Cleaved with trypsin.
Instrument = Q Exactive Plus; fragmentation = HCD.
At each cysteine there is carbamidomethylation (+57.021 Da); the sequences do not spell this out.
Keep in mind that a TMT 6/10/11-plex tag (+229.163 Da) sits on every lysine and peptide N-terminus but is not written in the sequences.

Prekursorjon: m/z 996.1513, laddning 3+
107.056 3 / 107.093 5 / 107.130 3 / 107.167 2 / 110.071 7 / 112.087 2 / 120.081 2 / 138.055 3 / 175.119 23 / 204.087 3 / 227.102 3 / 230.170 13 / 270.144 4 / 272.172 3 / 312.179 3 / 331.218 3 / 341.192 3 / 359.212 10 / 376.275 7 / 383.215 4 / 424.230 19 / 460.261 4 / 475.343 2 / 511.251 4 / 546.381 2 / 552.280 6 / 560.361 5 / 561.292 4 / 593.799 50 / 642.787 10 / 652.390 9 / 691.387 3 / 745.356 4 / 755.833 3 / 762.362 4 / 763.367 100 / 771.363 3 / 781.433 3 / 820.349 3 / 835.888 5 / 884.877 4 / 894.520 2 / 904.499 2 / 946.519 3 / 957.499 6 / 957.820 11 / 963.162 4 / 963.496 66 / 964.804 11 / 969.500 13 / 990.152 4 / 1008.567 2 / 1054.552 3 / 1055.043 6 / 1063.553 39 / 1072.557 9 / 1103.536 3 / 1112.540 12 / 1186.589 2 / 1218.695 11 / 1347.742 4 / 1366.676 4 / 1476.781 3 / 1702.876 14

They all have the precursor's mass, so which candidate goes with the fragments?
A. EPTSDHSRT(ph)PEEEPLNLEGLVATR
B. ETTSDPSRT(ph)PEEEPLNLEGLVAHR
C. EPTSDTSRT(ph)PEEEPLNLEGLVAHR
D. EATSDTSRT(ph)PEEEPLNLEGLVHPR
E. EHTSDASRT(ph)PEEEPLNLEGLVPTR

B fits best. Looking at matched b and y ions, we get 2 for A, 20 for B, 18 for C, 3 for D and 2 for E.

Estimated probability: 99%
Fragment assignments: 110.071 immonium H, 112.087 immonium R-NH3, 175.119 y1, 227.102 int(PE), 230.170 tag ion, 312.179 y2, 331.218 a1, 341.192 int(PSR), 359.212 b1, 383.215 y3, 460.261 b2, 552.280 b8++, 593.799 b9-H3PO4++, 642.787 b9++, 652.390 y6, 745.356 b5-H2O, 755.833 b11++, 763.367 b5, 771.363 b12-H3PO4++, 781.433 y7, 820.349 b12++, 835.888 b13-H3PO4++, 884.877 b13++, 894.520 y8, 963.496 p-H3PO4+++, 990.152 p-H2O+++, 1008.567 y9, 1063.553 y19-H3PO4++, 1112.540 y19++, 1186.589 b9-H3PO4, 1218.695 y11, 1347.742 y12, 1476.781 y13, 1702.876 y15